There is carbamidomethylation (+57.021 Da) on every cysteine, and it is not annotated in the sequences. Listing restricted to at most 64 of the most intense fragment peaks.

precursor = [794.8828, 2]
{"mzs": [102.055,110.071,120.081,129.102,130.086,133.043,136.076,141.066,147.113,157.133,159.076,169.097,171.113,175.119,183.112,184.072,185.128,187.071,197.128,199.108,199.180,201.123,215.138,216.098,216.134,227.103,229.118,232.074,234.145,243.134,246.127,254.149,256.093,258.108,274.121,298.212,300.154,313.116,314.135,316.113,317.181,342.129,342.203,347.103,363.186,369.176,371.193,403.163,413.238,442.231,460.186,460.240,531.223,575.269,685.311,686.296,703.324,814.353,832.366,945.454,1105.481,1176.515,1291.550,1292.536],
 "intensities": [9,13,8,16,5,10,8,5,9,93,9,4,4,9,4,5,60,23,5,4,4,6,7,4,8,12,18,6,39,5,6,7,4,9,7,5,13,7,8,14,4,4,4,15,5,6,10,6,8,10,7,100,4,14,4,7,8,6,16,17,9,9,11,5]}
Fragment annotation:
147.11 y1
234.15 y2
363.19 y3
460.24 y4
575.27 y5
703.32 y6
832.37 y7
945.45 y8
1105.48 y9
1176.52 y10
1291.55 y11
185.13 b2
298.21 b3
413.24 b4
129.10 y1-H2O
130.09 y1-NH3
216.13 y2-H2O
442.23 y4-H2O
685.31 y6-H2O
686.30 y6-NH3
814.35 y7-H2O
157.13 a2
159.08 int(DA-CO)
187.07 int(DA)
199.11 int(PE-CO)
201.12 int(LD-CO)
215.14 int(LE-CO)
227.10 int(PE)
229.12 int(LD)
232.07 int(AC)
243.13 int(LE)
246.13 int(CL-CO)
258.11 int(EQ)
274.12 int(CL)
300.15 int(LDA)
314.14 int(PES)
342.13 int(DPE)
342.20 int(ILD)
347.10 int(DAC)
371.19 int(LEQ)
403.16 int(CLE)
460.19 int(LDAC)
531.22 int(CLEQ)
102.06 E immonium
133.04 C(cam) immonium
Proposed peptide: AILDACLEQDPESK
How sure: very strong
Chemical formula: C66H109N17O26S
Precursor mass error: +3.8 ppm
Intensity explained: 85%
Backbone bonds with an ion: 12 of 13
Precursor neutral mass: 1587.751 Da
Termini: one end was not made by the enzyme

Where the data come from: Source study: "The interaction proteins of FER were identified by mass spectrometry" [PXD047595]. Sampled organism(s): Arabidopsis thaliana. Cleavage enzyme: trypsin. The instrument in this experiment was Q Exactive Plus; ions were fragmented by HCD.